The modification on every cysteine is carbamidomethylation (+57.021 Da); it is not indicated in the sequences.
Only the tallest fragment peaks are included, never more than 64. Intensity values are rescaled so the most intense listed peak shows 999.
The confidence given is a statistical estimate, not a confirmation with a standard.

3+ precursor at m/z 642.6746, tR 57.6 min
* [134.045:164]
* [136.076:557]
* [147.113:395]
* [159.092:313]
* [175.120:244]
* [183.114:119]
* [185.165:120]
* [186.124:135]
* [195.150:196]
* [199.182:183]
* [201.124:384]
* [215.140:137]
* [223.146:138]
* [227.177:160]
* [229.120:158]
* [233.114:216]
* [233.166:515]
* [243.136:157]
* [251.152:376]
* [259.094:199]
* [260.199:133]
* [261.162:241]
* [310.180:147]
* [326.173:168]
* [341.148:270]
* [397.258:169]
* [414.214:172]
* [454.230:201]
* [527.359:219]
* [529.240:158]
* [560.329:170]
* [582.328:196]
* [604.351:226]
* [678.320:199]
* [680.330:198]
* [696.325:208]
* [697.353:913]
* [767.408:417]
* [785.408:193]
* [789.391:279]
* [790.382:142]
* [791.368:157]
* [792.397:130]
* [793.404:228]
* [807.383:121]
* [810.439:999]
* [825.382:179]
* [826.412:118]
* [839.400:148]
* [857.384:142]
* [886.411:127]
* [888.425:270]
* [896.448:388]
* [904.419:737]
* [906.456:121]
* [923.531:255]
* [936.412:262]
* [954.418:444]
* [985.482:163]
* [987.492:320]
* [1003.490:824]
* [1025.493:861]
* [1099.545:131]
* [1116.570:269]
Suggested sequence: DLKPENILVDNDFH(ox)IK [about even]
Measured neutral mass: 1925.002 Da
Peaks accounted for:
  147.113 y1 +K
  260.199 y2 +I
  560.329 y4 +FH(ox)
  789.391 y6 +ND
  904.419 y7 +D
  1003.490 y8 +V
  1116.570 y9 +L
  785.408 y13++
  229.120 b2 +DL
  697.353 b6
  810.439 b7 +I
  923.531 b8 +L
  886.411 y7-H2O
  985.482 y8-H2O
  1099.545 y9-NH3
  680.330 b6-NH3
  793.404 b7-NH3
  201.124 a2
  341.148 internal PEN
  414.214 internal FH(ox)I
  454.230 internal PENI
  529.240 internal DFH(ox)I

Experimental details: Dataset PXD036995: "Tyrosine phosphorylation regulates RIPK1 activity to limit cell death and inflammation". The sample was obtained from Homo sapiens. Experimental condition: strain: HEK293T; material: cells; genotype: overexpression of Flag-tagged human RIPK1; treatment: anti-Flag pull-down of Flag-RIPK1; extract: anti-Flag immunoprecipitate, in-gel tryptic digest. Digestion enzyme: trypsin. Fragmentation was carried out by HCD, with Orbitrap Fusion as the instrument.